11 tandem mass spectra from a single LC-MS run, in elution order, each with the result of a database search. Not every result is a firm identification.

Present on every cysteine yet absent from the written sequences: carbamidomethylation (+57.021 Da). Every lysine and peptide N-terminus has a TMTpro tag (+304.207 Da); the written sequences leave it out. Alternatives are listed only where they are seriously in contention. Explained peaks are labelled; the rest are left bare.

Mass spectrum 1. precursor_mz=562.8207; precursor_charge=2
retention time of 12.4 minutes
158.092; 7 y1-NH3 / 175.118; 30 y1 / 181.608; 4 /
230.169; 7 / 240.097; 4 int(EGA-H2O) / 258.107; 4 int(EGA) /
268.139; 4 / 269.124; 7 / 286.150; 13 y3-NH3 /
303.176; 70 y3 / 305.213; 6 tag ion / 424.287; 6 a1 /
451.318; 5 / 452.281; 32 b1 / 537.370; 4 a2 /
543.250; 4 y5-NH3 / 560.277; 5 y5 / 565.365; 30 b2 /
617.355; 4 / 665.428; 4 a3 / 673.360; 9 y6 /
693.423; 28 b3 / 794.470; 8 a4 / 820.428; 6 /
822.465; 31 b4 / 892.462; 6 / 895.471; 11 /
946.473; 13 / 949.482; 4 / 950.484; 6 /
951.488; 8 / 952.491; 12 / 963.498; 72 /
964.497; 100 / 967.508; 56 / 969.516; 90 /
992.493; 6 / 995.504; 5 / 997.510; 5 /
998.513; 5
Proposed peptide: FIQEGAR - 0.98

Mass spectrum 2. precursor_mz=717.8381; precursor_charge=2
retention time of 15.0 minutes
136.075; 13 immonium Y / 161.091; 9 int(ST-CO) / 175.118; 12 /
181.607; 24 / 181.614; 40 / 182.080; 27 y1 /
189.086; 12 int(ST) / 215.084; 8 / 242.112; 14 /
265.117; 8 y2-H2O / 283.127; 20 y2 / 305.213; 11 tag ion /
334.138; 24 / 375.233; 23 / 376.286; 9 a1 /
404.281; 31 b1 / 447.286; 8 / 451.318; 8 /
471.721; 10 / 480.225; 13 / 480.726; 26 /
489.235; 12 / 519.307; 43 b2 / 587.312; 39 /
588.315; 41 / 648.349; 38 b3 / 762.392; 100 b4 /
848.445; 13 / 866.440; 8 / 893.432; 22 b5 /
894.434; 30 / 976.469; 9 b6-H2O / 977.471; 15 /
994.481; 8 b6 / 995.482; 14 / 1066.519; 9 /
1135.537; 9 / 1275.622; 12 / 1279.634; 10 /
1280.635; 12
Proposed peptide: VDENMTASTY - 0.99

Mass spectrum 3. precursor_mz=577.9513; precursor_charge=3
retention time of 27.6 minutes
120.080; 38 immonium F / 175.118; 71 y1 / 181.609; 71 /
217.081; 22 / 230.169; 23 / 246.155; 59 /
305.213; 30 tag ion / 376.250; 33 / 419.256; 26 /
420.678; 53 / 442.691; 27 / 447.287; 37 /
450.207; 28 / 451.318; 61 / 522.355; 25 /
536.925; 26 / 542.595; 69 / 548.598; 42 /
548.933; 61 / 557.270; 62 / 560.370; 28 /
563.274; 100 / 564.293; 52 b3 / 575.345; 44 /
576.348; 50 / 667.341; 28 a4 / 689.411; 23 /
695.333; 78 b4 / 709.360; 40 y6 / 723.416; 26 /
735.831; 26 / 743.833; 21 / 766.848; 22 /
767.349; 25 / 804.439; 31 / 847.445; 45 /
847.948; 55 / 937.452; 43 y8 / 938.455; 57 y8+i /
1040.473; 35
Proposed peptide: DSGMVPMTGFTQR at M+1 - 0.55

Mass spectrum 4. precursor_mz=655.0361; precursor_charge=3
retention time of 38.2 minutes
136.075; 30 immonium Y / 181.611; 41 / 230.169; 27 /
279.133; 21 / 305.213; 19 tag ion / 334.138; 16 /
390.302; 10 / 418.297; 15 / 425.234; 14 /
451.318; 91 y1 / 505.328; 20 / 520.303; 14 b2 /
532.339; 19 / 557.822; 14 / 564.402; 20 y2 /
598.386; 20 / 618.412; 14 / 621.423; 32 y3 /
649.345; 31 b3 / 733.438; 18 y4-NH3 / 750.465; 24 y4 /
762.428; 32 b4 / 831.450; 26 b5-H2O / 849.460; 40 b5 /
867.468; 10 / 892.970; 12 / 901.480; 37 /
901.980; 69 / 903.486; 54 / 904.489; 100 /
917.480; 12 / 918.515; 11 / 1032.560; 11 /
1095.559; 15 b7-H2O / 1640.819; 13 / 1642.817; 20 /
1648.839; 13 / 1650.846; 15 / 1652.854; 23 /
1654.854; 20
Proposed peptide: SQELSYTVEGLK at M+1 - 0.90

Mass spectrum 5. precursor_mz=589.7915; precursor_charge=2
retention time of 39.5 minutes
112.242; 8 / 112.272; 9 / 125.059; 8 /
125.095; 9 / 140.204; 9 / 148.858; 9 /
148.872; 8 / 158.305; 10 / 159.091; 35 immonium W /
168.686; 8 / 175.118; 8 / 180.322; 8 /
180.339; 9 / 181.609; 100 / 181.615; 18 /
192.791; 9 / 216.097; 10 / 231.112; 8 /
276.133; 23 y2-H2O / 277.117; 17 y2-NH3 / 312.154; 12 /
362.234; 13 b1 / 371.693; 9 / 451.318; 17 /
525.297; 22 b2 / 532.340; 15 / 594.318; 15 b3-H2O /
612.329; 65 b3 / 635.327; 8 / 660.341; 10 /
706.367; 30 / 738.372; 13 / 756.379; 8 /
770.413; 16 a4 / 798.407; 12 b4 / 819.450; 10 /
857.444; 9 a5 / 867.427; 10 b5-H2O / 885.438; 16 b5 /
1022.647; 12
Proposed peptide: GYSWSQF - 0.95

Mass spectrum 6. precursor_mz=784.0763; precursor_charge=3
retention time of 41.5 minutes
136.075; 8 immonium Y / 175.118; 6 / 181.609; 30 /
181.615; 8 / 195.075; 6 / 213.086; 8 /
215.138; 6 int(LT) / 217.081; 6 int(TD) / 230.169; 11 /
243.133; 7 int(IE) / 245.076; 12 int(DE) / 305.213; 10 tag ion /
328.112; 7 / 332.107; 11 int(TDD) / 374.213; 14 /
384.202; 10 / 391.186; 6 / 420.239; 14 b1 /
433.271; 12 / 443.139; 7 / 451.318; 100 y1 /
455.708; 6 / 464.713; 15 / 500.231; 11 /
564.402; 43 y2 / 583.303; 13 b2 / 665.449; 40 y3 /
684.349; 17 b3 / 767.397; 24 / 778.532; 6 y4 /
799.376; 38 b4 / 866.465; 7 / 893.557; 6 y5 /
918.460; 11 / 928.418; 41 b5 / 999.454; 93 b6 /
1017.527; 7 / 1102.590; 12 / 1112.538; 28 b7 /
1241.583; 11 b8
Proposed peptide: N[Deamidated]YTDEAIETDDLTIK - 0.99

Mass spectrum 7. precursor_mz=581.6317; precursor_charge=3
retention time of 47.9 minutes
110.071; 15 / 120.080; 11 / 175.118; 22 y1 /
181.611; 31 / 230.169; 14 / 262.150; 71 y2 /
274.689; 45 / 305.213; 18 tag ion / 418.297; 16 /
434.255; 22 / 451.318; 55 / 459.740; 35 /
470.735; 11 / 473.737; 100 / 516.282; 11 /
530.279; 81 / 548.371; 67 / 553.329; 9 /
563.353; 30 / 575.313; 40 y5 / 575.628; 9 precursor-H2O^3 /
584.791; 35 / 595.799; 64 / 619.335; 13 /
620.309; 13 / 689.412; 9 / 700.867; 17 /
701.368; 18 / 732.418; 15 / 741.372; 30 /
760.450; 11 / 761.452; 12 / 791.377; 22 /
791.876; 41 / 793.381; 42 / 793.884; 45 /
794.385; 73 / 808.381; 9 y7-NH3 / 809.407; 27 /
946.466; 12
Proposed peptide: NLQEEIDALESR with a sodium ion in place of a proton (+21.982 Da); the site is not settled - 0.40

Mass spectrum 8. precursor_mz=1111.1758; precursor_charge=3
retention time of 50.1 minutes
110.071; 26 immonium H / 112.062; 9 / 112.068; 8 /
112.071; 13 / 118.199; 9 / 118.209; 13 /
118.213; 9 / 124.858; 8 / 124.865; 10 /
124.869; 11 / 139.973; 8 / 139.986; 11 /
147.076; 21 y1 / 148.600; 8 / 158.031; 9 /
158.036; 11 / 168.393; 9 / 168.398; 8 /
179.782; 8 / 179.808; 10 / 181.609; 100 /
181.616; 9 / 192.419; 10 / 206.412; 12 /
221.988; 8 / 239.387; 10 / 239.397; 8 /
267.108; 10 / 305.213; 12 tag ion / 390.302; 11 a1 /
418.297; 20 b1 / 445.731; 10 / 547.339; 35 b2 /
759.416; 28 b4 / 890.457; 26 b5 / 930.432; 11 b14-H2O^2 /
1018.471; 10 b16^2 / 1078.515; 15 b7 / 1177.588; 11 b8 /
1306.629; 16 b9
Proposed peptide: IEPDMMGVEHGFETASHEGEAGPSAEALQ at M+1 - 0.90

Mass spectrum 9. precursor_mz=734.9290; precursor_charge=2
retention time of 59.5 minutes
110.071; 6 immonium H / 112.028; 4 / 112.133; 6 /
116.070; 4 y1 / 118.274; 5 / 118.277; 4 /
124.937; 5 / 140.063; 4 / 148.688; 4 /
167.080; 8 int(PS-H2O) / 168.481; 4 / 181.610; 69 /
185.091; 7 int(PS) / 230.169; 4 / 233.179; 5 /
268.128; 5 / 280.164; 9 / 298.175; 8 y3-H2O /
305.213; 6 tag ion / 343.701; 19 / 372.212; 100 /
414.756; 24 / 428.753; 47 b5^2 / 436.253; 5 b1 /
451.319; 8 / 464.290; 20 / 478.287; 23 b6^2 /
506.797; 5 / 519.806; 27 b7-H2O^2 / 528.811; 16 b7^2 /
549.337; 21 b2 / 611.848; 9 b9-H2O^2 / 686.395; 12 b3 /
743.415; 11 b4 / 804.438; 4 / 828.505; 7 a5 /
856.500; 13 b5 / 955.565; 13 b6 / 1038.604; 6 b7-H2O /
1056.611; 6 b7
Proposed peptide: MLHGLVTPSLP - 0.99

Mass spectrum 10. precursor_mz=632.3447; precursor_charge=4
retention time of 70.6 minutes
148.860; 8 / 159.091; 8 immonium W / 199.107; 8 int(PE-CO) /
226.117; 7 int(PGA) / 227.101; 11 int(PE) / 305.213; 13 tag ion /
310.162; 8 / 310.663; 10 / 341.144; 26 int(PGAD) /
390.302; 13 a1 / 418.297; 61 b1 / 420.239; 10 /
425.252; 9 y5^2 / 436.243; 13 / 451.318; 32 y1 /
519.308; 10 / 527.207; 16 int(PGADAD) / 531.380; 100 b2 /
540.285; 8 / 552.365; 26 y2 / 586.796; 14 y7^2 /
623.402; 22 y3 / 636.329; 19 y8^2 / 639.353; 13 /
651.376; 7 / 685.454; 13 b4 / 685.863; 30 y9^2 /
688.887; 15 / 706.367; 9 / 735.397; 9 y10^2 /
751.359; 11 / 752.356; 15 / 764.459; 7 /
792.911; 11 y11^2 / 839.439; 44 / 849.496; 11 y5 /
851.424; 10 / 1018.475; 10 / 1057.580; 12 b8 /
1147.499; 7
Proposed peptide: IIPGADADVVVWDPEATK plus a sodium ion in place of a proton (+21.982 Da), site not determined - 0.90

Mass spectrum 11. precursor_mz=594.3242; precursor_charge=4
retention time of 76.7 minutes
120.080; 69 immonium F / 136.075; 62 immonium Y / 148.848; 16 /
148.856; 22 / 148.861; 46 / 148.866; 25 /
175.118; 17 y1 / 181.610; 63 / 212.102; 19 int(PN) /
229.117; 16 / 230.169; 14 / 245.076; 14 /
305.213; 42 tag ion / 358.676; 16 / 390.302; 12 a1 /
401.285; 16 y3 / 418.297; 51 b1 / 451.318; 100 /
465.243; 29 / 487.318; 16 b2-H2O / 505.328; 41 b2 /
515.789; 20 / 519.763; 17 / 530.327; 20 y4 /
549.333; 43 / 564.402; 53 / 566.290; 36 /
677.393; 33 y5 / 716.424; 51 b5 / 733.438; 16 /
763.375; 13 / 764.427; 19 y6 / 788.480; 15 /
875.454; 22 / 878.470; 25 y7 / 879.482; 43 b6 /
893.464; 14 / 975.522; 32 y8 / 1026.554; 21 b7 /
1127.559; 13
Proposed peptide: LSPGGYFIGTTPNSFELIR at M+1 - 0.99

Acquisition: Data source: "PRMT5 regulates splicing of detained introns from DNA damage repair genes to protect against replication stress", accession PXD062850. Sampled organism(s): Homo sapiens. Experimental condition: material: Merkel cell carcinoma cells. Proteolysis was carried out with trypsin. The fragmentation method was HCD, and the measurements were made on Orbitrap Eclipse.